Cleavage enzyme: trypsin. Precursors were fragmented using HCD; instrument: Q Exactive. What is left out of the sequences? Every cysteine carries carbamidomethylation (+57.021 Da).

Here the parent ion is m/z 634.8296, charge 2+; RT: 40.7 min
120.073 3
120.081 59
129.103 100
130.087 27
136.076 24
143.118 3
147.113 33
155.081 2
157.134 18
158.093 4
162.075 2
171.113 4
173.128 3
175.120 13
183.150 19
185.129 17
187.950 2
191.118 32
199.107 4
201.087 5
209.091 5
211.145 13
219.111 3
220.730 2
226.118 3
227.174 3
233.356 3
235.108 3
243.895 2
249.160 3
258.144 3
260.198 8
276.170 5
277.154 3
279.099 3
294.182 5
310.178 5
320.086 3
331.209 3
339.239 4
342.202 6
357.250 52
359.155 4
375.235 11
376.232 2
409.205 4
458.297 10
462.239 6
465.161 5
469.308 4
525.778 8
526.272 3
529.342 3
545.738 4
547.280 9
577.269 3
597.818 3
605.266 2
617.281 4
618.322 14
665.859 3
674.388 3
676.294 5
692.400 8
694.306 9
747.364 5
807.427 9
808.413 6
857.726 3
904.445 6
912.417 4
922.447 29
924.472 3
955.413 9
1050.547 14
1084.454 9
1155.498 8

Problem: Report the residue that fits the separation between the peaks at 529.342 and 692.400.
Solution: The observed gap, 163.058, agrees with the residue mass of tyrosine (Y), 163.063.

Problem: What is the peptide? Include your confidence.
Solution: AFKDDYATPIK (confidence 0.99)

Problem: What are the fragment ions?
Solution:
147.113  y1
260.198  y2
357.250  y3
458.297  y4
529.342  y5
692.400  y6
807.427  y7
922.447  y8
1050.547  y9
525.778  y9 2+
219.111  b2
462.239  b4
577.269  b5
912.417  b8
129.103  y1-H2O
130.087  y1-NH3
339.239  y3-H2O
674.388  y6-H2O
904.445  y8-H2O
191.118  a2
171.113  TP-CO internal
183.150  PI-CO internal
199.107  TP internal
211.145  PI internal
235.108  YA internal
276.170  FK internal
279.099  DY internal
359.155  KDD internal
465.161  DDYA internal
120.081  F immonium
136.076  Y immonium

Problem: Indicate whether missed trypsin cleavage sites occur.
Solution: 1 left uncut: after K3.

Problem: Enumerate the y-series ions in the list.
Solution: y1, y2, y3, y4, y5, y6, y7, y8 and y9.

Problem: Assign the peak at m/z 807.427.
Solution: The ion y7 accounts for m/z 807.427: the last 7 residues (DYATPIK), charge 1+.

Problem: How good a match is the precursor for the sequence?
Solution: The calculated m/z comes out at 634.8297, for an error of -0.2 ppm.